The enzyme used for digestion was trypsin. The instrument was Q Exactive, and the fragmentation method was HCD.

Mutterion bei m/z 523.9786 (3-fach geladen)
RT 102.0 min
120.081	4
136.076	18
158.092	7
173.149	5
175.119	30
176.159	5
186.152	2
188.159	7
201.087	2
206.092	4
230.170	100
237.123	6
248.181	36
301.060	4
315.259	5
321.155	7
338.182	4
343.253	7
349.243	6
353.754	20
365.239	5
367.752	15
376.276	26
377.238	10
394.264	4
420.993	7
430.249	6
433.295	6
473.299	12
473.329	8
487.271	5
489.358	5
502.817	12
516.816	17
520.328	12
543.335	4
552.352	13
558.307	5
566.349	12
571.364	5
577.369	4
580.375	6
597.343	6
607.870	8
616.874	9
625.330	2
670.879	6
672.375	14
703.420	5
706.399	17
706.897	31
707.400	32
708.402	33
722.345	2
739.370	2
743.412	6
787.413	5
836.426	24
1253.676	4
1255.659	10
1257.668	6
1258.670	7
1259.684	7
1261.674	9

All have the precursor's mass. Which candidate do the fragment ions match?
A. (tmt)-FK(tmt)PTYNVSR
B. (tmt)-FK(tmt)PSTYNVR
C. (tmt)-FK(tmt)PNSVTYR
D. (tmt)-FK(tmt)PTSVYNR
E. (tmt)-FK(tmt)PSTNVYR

C. Ion matches (b and y): 6 for A, 6 for B, 12 for C, 6 for D and 8 for E.

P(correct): 99%
Interpreted peaks: immonium F at 120.081 | immonium Y at 136.076 | y1-NH3 at 158.092 | y1 at 175.119 | tag ion at 230.170 | y2-NH3 at 321.155 | y2 at 338.182 | a1 at 349.243 | b2^2 at 367.752 | b1 at 377.238 | b4^2 at 473.299 | b5^2 at 516.816 | b6^2 at 566.349 | y8^2 at 597.343 | b7-H2O^2 at 607.870 | b7^2 at 616.874 | y5 at 625.330 | y6-NH3 at 722.345 | y6 at 739.370 | y7 at 836.426